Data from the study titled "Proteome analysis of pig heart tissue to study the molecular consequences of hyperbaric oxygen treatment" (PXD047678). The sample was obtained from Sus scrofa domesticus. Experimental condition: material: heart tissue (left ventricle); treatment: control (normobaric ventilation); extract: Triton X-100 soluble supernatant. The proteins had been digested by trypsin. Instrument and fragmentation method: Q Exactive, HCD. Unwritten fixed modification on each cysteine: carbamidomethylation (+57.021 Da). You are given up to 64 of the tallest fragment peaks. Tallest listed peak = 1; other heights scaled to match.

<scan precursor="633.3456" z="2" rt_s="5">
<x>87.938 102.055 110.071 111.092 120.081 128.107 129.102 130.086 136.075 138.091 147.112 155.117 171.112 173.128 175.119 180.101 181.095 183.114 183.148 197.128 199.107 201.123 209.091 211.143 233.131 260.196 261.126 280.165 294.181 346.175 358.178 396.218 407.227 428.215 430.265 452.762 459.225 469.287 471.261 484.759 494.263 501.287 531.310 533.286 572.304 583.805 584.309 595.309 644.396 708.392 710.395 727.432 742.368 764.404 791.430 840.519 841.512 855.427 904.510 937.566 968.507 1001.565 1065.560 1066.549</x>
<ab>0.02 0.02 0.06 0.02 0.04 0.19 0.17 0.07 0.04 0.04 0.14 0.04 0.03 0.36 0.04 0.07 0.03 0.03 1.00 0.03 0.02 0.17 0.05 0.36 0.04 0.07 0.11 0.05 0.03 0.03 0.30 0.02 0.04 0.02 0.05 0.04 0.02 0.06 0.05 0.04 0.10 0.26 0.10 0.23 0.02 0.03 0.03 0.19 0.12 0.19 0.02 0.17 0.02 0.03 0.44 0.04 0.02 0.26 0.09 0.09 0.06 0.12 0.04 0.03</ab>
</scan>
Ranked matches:
* VTPIM(+15.99)ITSM(+15.99)LK, 0.99
PTMs: oxidation on M5 and oxidation on M9 | Chemical formula: C55H100N12O17S2 | Calculated mass: 1264.6771 Da | Explained intensity: 58% | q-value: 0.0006 | Neutral mass: 1264.677 Da
Matched peaks: 147.112 [y(1)] | 260.196 [y(2)] | 407.227 [y(3)] | 494.263 [y(4)] | 595.309 [y(5)] | 708.392 [y(6)] | 855.427 [y(7)] | 428.215 [y(7)++] | 968.507 [y(8)] | 484.759 [y(8)++] | 1065.560 [y(9)] | 533.286 [y(9)++] | 583.805 [y(10)++] | 201.123 [b(2)] | 129.102 [y(1)-H2O] | 130.086 [y(1)-NH3] | 430.265 [y(4)-CH4SO] | 531.310 [y(5)-CH4SO] | 644.396 [y(6)-CH4SO] | 791.430 [y(7)-CH4SO] | 396.218 [y(7)-CH4SO++] | 904.510 [y(8)-CH4SO] | 452.762 [y(8)-CH4SO++] | 1001.565 [y(9)-CH4SO] | 501.287 [y(9)-CH4SO++] | 183.114 [b(2)-H2O] | 280.165 [b(3)-H2O] | 173.128 [a(2)] | 358.178 [int(PIM(+15.99))] | 459.225 [int(TPIM(+15.99))] | 471.261 [int(PIM(+15.99)I)] | 572.304 [int(PIM(+15.99)IT)] | 584.309 [y(10)++ M+1]